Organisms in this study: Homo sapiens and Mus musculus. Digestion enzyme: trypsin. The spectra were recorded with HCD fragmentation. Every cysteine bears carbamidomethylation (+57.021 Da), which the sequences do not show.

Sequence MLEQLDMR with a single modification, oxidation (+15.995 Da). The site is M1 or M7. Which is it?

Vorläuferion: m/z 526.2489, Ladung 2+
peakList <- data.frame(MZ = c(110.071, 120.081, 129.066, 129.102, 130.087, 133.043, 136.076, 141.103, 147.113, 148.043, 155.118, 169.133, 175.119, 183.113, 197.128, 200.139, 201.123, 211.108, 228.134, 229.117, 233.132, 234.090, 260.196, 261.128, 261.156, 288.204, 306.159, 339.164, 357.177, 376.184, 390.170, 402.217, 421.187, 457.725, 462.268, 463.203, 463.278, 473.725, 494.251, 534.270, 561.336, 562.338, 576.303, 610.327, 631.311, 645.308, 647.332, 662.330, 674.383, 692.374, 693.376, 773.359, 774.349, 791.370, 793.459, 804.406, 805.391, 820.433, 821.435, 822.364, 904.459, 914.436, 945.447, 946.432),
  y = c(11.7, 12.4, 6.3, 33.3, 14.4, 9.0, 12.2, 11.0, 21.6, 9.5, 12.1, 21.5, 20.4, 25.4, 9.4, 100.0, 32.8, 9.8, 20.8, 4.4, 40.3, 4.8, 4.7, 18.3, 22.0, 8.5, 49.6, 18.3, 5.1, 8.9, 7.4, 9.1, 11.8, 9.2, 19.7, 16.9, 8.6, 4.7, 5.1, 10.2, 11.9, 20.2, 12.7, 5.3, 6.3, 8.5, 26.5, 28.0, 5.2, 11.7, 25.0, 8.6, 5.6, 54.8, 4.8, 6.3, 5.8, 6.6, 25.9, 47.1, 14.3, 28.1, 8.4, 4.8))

The modification resides on M1; written in full, M(ox)LEQLDMR. Putting the modification on M1 matches y2 at 306.159, y5 at 662.330 and y6 at 791.370; putting it on M7 does not.

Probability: 0.99
Marked peaks: 175.119 [y1], 197.128 [b2-64], 233.132 [a2], 261.128 [b2], 306.159 [y2], 357.177 [QLD internal], 390.170 [b3], 421.187 [y3], 494.251 [prec-64^2], 534.270 [y4], 631.311 [b5], 645.308 [y5-17], 662.330 [y5], 773.359 [y6-18], 774.349 [y6-17], 791.370 [y6], 904.459 [y7]